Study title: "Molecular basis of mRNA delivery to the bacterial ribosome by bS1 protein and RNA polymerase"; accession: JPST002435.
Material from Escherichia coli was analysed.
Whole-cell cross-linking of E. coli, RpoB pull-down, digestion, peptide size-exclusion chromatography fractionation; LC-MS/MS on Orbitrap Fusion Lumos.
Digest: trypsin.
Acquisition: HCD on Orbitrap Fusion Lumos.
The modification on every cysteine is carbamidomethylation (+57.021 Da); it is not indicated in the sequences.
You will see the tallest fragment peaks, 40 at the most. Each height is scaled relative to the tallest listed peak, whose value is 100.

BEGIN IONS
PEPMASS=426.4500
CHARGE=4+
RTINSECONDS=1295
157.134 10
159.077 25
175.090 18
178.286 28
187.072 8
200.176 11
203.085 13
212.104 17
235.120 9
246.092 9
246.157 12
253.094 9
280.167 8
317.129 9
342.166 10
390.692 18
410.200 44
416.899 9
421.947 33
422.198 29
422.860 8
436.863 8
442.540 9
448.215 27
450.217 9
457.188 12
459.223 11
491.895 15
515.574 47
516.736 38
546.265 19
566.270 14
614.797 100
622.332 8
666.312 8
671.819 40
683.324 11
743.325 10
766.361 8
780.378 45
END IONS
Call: GTAMNPVDHPHGGGE(+14.02)GR, tentative; or GTAMNPVDHPHGGGEGR(+14.02), tentative
Protein: Large ribosomal subunit protein uL2 (rplB, P60424)
Location: 222-238
Taxon: Escherichia coli
Measured neutral mass: 1701.771 Da
Peak annotations, taking the likeliest candidate:
mz,ion
546.27,y6
683.32,y7
342.17,y7++
780.38,y8
390.69,y8++
459.22,y9++
516.74,y10++
566.27,y11++
614.80,y12++
410.20,y12+++
671.82,y13++
448.22,y13+++
491.90,y14+++
515.57,y15+++
159.08,b2
450.22,y9-H2O++
212.10,b3-H2O
457.19,b5-H2O
421.95,prec-H2O++++
422.20,prec-NH3++++
175.09,int. AM-CO
203.09,int. AM
235.12,int. HP
246.09,int. MN
253.09,int. DH
317.13,int. AMN